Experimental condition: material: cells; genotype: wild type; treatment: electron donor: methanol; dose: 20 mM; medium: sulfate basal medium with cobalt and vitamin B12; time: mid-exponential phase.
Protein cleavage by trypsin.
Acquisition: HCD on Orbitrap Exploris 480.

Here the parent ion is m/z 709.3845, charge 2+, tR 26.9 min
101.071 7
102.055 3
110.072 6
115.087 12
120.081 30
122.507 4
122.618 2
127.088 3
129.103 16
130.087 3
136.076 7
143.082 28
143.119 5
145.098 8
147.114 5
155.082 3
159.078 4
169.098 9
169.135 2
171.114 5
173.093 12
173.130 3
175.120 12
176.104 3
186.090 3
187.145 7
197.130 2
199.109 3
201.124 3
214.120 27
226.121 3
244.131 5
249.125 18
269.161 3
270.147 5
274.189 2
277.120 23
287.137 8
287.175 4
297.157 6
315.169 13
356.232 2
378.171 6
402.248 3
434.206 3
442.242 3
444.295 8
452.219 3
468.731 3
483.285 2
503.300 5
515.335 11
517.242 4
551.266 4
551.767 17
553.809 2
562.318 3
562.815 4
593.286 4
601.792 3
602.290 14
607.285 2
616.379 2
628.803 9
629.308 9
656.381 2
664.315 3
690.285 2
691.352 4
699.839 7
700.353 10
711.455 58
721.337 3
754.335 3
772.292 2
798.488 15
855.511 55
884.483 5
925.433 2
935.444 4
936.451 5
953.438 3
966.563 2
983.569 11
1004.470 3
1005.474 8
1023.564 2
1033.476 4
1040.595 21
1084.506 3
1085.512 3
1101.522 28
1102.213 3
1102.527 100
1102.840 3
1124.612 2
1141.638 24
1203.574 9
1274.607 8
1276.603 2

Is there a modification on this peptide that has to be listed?
No.

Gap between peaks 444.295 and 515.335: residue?
It works out to 71.040, which fits alanine (A) (residue mass 71.037).

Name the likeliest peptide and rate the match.
FETGQGSPVAGLVR
How sure: probable, 90%

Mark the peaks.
[(711.455, "y7"), (855.511, "y9"), (120.081, "Imm-F"), (1141.638, "y12"), (277.120, "b2"), (1040.595, "y11"), (249.125, "a2"), (798.488, "y8"), (175.120, "y1"), (515.335, "y5"), (983.569, "y10"), (444.295, "y4"), (287.137, "internal-TGQ"), (101.071, "Imm-Q"), (378.171, "b3"), (562.815, "y12-NH3(2+)"), (562.318, "y12-H2O(2+)"), (102.055, "Imm-E"), (483.285, "y10-H2O(2+)"), (1124.612, "y12-NH3"), (356.232, "y7(2+)"), (274.189, "y2"), (1023.564, "y11-NH3")]

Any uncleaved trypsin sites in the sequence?
No missed cleavages.

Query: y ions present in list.
y1, y2, y4, y5, y7, y8, y9, y10, y11 and y12.